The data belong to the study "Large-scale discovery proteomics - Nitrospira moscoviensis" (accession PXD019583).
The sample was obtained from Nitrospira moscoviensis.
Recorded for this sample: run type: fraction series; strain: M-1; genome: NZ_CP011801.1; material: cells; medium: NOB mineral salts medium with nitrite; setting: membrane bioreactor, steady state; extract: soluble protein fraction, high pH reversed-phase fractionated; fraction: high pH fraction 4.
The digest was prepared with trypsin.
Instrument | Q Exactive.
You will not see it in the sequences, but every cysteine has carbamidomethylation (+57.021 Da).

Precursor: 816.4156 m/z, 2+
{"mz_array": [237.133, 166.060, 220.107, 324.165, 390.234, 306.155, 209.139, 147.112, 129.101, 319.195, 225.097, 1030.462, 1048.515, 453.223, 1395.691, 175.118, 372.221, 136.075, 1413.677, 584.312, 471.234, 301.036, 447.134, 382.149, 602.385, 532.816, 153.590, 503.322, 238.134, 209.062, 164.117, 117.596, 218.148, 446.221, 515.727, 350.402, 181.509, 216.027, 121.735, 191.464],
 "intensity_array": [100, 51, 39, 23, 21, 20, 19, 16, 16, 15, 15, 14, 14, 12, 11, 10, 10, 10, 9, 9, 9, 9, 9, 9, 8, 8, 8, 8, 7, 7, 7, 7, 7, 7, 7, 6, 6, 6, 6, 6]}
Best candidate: VHSFISDEDVIATAK
Confidence: confident, 99%
Formula: C72H114N18O25
Error: -2.2 ppm
Bond coverage: 10 of 14
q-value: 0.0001
Protein match: Cobalt-precorrin-8X methylmutase (cbiC, A0A0K2GAX8)
Order taken from the database: V1-H2, S6-D9
Peak assignments: 147.11 is y1 | 218.15 is y2 | 319.20 is y3 | 390.23 is y4 | 503.32 is y5 | 602.39 is y6 | 1048.52 is y10 | 1395.69 is y13 | 237.13 is b2 | 324.17 is b3 | 471.23 is b4 | 584.31 is b5 | 1030.46 is b9 | 515.73 is b9 2+ | 129.10 is y1-H2O | 372.22 is y4-H2O | 306.16 is b3-H2O | 453.22 is b4-H2O | 209.14 is a2 | 225.10 is internal-HS | 447.13 is internal-SDED